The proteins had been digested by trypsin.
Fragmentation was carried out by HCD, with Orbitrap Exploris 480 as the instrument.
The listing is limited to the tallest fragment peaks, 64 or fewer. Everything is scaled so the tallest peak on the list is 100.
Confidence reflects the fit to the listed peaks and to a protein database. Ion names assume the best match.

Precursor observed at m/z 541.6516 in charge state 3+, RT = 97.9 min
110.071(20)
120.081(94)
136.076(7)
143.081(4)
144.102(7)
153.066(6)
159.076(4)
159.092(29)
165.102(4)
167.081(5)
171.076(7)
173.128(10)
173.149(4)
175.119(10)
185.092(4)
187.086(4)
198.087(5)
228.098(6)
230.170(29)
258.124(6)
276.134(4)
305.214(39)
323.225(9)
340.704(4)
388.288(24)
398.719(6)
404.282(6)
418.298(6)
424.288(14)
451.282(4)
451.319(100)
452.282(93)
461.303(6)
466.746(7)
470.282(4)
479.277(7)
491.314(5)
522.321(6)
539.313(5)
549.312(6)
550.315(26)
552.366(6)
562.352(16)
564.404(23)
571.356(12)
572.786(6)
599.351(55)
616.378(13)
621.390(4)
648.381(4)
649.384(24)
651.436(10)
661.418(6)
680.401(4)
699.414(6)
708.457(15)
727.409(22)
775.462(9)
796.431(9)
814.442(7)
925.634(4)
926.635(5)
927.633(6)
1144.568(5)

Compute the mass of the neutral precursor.
1621.933 Da; that is (m/z − 1.00728) times 3.

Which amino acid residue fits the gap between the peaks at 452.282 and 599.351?
The two peaks differ by 147.069; this matches phenylalanine (F), residue mass 147.068.

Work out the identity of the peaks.
451.319 -> y1; 120.081 -> imm(F); 452.282 -> b1; 599.351 -> b2; 305.214 -> tag ion; 564.404 -> y2; 727.409 -> b3; 708.457 -> y4; 424.288 -> a1; 571.356 -> a2; 651.436 -> y3; 796.431 -> b4-H2O; 814.442 -> b4; 699.414 -> a3; 276.134 -> internal-FQ; 159.076 -> internal-TG

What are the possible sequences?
{"(tmtpro)-FFQSTGSLK(tmtpro)": "near certain, 99%"}

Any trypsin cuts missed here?
None were missed.

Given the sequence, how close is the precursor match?
Using the theoretical m/z of 541.6514, one obtains an error of +0.3 ppm.

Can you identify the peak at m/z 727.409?
The signal at m/z 727.409 is annotated b3: the first 3 residues (FFQ), charge 1+.